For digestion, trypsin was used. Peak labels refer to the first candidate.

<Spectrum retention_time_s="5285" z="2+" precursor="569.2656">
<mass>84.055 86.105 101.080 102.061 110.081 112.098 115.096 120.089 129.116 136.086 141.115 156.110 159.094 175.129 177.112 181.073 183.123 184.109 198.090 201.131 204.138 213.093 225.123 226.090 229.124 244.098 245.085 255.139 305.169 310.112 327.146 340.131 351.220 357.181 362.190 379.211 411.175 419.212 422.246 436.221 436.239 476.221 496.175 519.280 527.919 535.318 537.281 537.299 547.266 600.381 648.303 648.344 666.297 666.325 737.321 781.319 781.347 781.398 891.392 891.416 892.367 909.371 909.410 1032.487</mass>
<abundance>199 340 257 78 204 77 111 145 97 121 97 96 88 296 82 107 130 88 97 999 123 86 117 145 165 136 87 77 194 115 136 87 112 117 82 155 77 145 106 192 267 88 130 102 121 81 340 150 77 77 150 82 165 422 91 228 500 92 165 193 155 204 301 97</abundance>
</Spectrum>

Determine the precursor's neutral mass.
1136.517 Da = 2 × (m/z − 1.00728).

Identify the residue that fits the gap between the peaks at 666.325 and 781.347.
Observed difference: 115.022. Matching residue: aspartate (D). Residue mass: 115.027.

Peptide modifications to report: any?
Modifications to report: none.

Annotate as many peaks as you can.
{"379.211": "y3 +GFR", "537.281": "y5 +TG", "666.325": "y6 +E", "781.347": "y7 +D", "909.410": "y8 +Q", "357.181": "b3 +DLQ", "419.212": "y4-NH3", "891.392": "y8-H2O"}

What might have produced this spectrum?
1. DLQDETGGFR, probability 0.99

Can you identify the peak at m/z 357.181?
The peak at m/z 357.181 is the ion b3, which here means the first 3 residues (DLQ), charge 1+.

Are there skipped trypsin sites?
No.